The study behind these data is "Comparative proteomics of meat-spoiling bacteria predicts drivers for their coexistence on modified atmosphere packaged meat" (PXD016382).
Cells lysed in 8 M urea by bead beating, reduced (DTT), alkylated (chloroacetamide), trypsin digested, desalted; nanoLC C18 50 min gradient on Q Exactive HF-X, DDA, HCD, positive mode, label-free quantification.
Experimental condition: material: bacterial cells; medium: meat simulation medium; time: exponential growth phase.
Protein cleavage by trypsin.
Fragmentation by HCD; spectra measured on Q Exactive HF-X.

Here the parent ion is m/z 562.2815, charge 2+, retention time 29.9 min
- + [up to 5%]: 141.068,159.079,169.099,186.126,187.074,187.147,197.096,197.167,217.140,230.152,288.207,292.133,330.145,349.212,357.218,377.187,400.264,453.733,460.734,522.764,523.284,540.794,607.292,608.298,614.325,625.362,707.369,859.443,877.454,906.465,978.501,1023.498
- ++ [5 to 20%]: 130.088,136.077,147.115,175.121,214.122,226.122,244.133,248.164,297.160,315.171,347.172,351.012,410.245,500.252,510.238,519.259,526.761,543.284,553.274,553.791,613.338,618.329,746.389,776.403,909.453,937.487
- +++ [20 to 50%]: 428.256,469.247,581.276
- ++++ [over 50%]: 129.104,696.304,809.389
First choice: ADKIDAYGDR (confidence 0.99)
Formula: C47H74N14O18; Precursor error: +15.9 ppm; Bonds covered: 8 of 9; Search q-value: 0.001; Source protein: Protein translocase subunit SecA (secA, A0AAW9JZ44); Residues: 23-32; Protein's organism: Carnobacterium maltaromaticum; Neutral mass: 1122.548 Da; Termini: one end was not made by the enzyme; Order taken from the database: G8-D9
Peak annotations: 696.304 is y6; 809.389 is y7; 581.276 is y5; 469.247 is y8²⁺; 428.256 is b4; 175.121 is y1; 297.160 is b3-H2O; 136.077 is imm Y; 315.171 is b3; 244.133 is DK internal; 510.238 is y4; 410.245 is b4-H2O; 347.172 is y3; 526.761 is y9²⁺; 553.274 is p-H2O²⁺; 543.284 is b5; 937.487 is y8; 187.074 is b2; 357.218 is DKI internal; 460.734 is y8-NH3²⁺; 400.264 is a4; 159.079 is a2; 292.133 is AYG internal; 330.145 is y3-NH3; 614.325 is b6